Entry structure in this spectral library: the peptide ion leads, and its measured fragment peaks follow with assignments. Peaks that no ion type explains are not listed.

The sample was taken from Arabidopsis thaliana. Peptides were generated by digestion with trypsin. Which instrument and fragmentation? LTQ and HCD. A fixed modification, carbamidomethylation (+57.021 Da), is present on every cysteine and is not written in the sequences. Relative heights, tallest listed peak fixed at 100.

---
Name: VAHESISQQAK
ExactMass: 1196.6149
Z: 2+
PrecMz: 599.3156
peaks:
  - {Mz: 101.071, height: 8.3, assignment: "Q immonium"}
  - {Mz: 110.071, height: 64.8, assignment: "H immonium"}
  - {Mz: 129.102, height: 32.2, assignment: "y1-H2O"}
  - {Mz: 130.086, height: 13.4, assignment: "y1-NH3"}
  - {Mz: 143.118, height: 7.0, assignment: "a2"}
  - {Mz: 147.112, height: 26.2, assignment: "y1"}
  - {Mz: 171.112, height: 5.0, assignment: "b2"}
  - {Mz: 209.103, height: 13.9, assignment: "internal-AH"}
  - {Mz: 218.149, height: 15.1, assignment: "y2"}
  - {Mz: 239.113, height: 6.3, assignment: "internal-HE-CO"}
  - {Mz: 249.097, height: 6.0, assignment: "internal-HE-H2O"}
  - {Mz: 267.108, height: 20.8, assignment: "internal-HE"}
  - {Mz: 290.160, height: 6.6, assignment: "b3-H2O"}
  - {Mz: 308.171, height: 39.8, assignment: "b3"}
  - {Mz: 329.181, height: 4.9, assignment: "y3-NH3"}
  - {Mz: 338.143, height: 5.0, assignment: "internal-AHE"}
  - {Mz: 346.207, height: 7.3, assignment: "y3"}
  - {Mz: 437.213, height: 12.3, assignment: "b4"}
  - {Mz: 496.252, height: 3.9, assignment: "a5"}
  - {Mz: 505.256, height: 7.4, assignment: "y9-H2O++"}
  - {Mz: 505.751, height: 5.5, assignment: "y9-NH3++"}
  - {Mz: 514.261, height: 100.0, assignment: "y9++"}
  - {Mz: 524.245, height: 6.8, assignment: "b5"}
  - {Mz: 549.779, height: 22.0, assignment: "y10++"}
  - {Mz: 561.297, height: 16.7, assignment: "y5"}
  - {Mz: 590.310, height: 5.6, assignment: "precursor-H2O++"}
  - {Mz: 619.319, height: 5.6, assignment: "b6-H2O"}
  - {Mz: 637.327, height: 4.2, assignment: "b6"}
  - {Mz: 674.383, height: 8.3, assignment: "y6"}
  - {Mz: 761.414, height: 37.7, assignment: "y7"}
  - {Mz: 872.446, height: 4.0, assignment: "y8-H2O"}
  - {Mz: 890.455, height: 37.6, assignment: "y8"}
  - {Mz: 1027.522, height: 6.3, assignment: "y9"}
Estimated probability: 99%

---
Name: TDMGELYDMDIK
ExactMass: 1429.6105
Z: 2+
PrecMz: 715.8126
peaks:
  - {Mz: 102.055, height: 11.8, assignment: "E immonium"}
  - {Mz: 104.053, height: 74.6, assignment: "M immonium"}
  - {Mz: 129.102, height: 34.7, assignment: "y1-H2O"}
  - {Mz: 130.086, height: 18.4, assignment: "y1-NH3"}
  - {Mz: 136.075, height: 34.6, assignment: "Y immonium"}
  - {Mz: 147.112, height: 44.7, assignment: "y1"}
  - {Mz: 189.085, height: 40.5, assignment: "a2"}
  - {Mz: 217.081, height: 100.0, assignment: "b2"}
  - {Mz: 260.196, height: 52.5, assignment: "y2"}
  - {Mz: 300.154, height: 28.0, assignment: "internal-GEL"}
  - {Mz: 318.111, height: 27.6, assignment: "internal-MGE"}
  - {Mz: 362.099, height: 10.3, assignment: "internal-DMD"}
  - {Mz: 375.223, height: 20.2, assignment: "y3"}
  - {Mz: 506.264, height: 24.2, assignment: "y4"}
  - {Mz: 525.161, height: 14.7, assignment: "internal-YDMD"}
  - {Mz: 621.290, height: 25.5, assignment: "y5"}
  - {Mz: 784.352, height: 45.8, assignment: "y6"}
  - {Mz: 897.436, height: 41.5, assignment: "y7"}
  - {Mz: 1026.485, height: 14.0, assignment: "y8"}
  - {Mz: 1083.500, height: 47.9, assignment: "y9"}
  - {Mz: 1214.533, height: 20.2, assignment: "y10"}
Estimated probability: 99%

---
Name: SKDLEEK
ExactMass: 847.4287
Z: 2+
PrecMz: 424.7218
peaks:
  - {Mz: 102.055, height: 7.0, assignment: "E immonium"}
  - {Mz: 129.102, height: 100.0, assignment: "y1-H2O"}
  - {Mz: 130.086, height: 21.1, assignment: "y1-NH3"}
  - {Mz: 147.112, height: 33.8, assignment: "y1"}
  - {Mz: 198.124, height: 3.2, assignment: "b2-H2O"}
  - {Mz: 199.108, height: 5.2, assignment: "b2-NH3"}
  - {Mz: 216.134, height: 9.2, assignment: "b2"}
  - {Mz: 258.143, height: 10.5, assignment: "y2-H2O"}
  - {Mz: 276.154, height: 10.7, assignment: "y2"}
  - {Mz: 331.163, height: 3.4, assignment: "b3"}
  - {Mz: 372.694, height: 4.3, assignment: "y6-NH3++"}
  - {Mz: 381.205, height: 5.7, assignment: "y6++"}
  - {Mz: 518.286, height: 4.8, assignment: "y4"}
  - {Mz: 633.307, height: 31.6, assignment: "y5"}
Estimated probability: 95%

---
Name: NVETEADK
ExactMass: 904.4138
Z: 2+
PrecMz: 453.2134
peaks:
  - {Mz: 102.055, height: 23.6, assignment: "E immonium"}
  - {Mz: 129.102, height: 44.3, assignment: "y1-H2O"}
  - {Mz: 130.086, height: 18.2, assignment: "y1-NH3"}
  - {Mz: 147.113, height: 31.3, assignment: "y1"}
  - {Mz: 186.124, height: 100.0, assignment: "a2"}
  - {Mz: 214.118, height: 18.5, assignment: "b2"}
  - {Mz: 262.140, height: 16.7, assignment: "y2"}
  - {Mz: 333.178, height: 21.1, assignment: "y3"}
  - {Mz: 462.219, height: 10.0, assignment: "y4"}
  - {Mz: 546.242, height: 17.5, assignment: "y5-NH3"}
  - {Mz: 563.267, height: 22.1, assignment: "y5"}
  - {Mz: 674.298, height: 20.7, assignment: "y6-H2O"}
  - {Mz: 675.290, height: 20.3, assignment: "y6-NH3"}
  - {Mz: 692.309, height: 42.6, assignment: "y6"}
Estimated probability: 99%